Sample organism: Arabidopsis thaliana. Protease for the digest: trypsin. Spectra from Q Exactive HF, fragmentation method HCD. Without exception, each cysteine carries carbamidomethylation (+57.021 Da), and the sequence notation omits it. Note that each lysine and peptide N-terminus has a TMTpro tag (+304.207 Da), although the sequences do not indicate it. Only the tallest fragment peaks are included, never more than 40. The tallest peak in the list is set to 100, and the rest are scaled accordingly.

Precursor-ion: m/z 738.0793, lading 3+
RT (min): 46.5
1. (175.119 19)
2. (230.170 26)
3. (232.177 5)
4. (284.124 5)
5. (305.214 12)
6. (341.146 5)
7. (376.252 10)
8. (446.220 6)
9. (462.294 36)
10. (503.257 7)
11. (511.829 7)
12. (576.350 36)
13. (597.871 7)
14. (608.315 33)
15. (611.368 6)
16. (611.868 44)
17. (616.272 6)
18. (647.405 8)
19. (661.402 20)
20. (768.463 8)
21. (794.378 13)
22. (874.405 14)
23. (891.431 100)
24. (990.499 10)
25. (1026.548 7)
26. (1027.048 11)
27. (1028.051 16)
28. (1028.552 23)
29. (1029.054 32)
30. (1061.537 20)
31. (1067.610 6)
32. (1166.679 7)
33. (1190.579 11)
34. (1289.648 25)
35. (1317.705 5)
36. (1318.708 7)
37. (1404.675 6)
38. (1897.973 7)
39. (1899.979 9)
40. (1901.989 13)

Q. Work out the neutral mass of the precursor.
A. Take the m/z, subtract 1.00728, multiply what remains by 3, and you get 2211.216 Da.

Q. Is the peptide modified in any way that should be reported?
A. No reportable modification.

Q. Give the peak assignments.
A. 175.119 (y1 +R) | 608.315 (y5) | 794.378 (y7 +GE) | 891.431 (y8 +P) | 446.220 (y8++) | 990.499 (y9 +V) | 1061.537 (y10 +A) | 1190.579 (y11 +E) | 1289.648 (y12 +V) | 1404.675 (y13 +D) | 376.252 (b1 +A) | 462.294 (b3++ +KD) | 511.829 (b4++ +V) | 576.350 (b5++ +E) | 611.868 (b6++ +A) | 661.402 (b7++ +V) | 874.405 (y8-NH3) | 284.124 (internal PGE) | 341.146 (internal PGEG) | 616.272 (internal PGEGFQ) | 647.405 (internal KDV) | 305.214 (tag ion)

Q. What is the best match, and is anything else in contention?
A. AKDVEAVPGEGFQTR - 0.99

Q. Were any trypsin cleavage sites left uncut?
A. 1 missed: after K2.

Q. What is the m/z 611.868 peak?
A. m/z 611.868 is due to b6++, that is, the first 6 residues (AKDVEA), charge 2+.

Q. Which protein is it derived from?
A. Aquaporin PIP2-1 (PIP2-1, P43286), residues 2 to 16 (shared; other genes: 1).

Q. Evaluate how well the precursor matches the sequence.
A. The mass error is +0.7 ppm, as the calculated m/z is 738.0788.